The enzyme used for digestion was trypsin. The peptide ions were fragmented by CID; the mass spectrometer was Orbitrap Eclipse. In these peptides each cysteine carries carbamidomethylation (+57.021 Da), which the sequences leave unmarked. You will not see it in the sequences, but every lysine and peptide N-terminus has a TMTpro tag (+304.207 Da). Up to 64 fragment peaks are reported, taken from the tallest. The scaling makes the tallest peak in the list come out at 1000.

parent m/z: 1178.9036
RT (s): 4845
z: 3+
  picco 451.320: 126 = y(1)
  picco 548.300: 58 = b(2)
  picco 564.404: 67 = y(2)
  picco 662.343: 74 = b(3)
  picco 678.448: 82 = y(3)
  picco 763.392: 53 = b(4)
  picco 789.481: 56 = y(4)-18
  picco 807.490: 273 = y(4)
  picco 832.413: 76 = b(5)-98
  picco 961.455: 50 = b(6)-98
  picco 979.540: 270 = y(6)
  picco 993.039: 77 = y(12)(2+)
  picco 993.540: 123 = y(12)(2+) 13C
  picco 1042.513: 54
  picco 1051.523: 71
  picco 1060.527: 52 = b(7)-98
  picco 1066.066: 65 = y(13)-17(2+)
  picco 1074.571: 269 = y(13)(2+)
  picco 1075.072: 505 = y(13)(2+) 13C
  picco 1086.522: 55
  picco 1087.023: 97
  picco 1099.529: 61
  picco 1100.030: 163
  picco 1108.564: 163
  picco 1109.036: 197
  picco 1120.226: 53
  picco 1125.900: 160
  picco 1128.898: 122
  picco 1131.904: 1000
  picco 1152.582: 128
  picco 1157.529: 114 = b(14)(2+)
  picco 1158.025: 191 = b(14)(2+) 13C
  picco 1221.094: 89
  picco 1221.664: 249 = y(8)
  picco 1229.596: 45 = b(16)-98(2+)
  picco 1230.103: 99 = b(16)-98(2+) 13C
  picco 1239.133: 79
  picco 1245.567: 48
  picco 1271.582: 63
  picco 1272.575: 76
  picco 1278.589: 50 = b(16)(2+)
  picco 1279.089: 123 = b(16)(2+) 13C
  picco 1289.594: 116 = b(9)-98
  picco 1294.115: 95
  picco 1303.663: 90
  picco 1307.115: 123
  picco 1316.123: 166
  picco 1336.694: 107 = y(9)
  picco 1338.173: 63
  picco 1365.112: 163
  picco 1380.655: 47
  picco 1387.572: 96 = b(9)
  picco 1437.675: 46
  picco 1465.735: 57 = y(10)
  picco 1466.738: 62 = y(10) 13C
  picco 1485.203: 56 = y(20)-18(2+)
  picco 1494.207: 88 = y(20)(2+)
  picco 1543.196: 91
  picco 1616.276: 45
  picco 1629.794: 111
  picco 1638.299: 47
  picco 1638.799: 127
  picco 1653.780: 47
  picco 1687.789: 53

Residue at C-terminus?
Residue: lysine (K).

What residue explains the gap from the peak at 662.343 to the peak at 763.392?
The match is threonine (T): gap 101.049, residue mass 101.048.

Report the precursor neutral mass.
The neutral mass is 3533.689 Da, from (m/z − 1.00728) × 3.

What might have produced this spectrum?
NENTS[+79.9663]EVNDYSKEDIEGDENLK (95%)